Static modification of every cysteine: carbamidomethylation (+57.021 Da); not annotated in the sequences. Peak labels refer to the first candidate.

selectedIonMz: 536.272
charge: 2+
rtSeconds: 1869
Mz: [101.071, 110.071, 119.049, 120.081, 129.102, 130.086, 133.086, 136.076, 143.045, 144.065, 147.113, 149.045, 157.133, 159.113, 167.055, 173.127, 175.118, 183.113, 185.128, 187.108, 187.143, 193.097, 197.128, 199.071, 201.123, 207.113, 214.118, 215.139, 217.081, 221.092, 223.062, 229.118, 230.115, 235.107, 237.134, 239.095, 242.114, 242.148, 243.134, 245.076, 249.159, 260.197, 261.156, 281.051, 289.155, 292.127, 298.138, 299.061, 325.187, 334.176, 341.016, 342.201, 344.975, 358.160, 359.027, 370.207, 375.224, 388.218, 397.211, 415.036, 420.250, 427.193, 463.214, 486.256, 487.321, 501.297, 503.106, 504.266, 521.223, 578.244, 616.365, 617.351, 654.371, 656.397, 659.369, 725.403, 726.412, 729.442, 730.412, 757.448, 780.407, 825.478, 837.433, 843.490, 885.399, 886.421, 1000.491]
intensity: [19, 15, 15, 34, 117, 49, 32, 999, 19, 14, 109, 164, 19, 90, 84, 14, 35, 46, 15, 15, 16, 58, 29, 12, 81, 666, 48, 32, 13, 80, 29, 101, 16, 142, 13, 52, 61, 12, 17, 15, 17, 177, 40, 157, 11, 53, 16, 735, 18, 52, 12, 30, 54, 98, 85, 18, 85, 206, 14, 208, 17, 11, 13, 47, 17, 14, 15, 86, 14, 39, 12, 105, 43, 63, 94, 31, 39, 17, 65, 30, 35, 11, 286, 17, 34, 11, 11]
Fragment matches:
147.113	y1 +K
260.197	y2 +L
375.224	y3 +D
504.266	y4 +E
617.351	y5 +I
780.407	y6 +Y
837.433	y7 +G
235.107	b2 +YA
292.127	b3 +G
129.102	y1-H2O
130.086	y1-NH3
486.256	y4-H2O
207.113	a2
193.097	int GY-CO
201.123	int DL-CO
215.139	int IE-CO
217.081	int ED-CO
221.092	int GY
229.118	int DL
243.134	int IE
245.076	int ED
334.176	int GYI
358.160	int IED
521.223	int YIED
136.076	Y immonium
Candidate sequences:
1. YAGYIEDLK - confident
PTMs: none
Backbone bonds with an ion: 7 of 8
Taxon: Homo sapiens
Precursor neutral mass: 1070.529 Da
Order taken from the database: Y1-A2

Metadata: The biological material was derived from Homo sapiens. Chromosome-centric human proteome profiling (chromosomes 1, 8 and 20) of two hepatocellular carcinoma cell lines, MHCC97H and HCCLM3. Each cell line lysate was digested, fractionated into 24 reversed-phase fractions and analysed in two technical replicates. Conditions of this sample: run type: fraction series; strain: MHCC97H; material: cells; health: hepatocellular carcinoma; method: Q Exactive, data-dependent LC-MS/MS. Fragmentation type: HCD.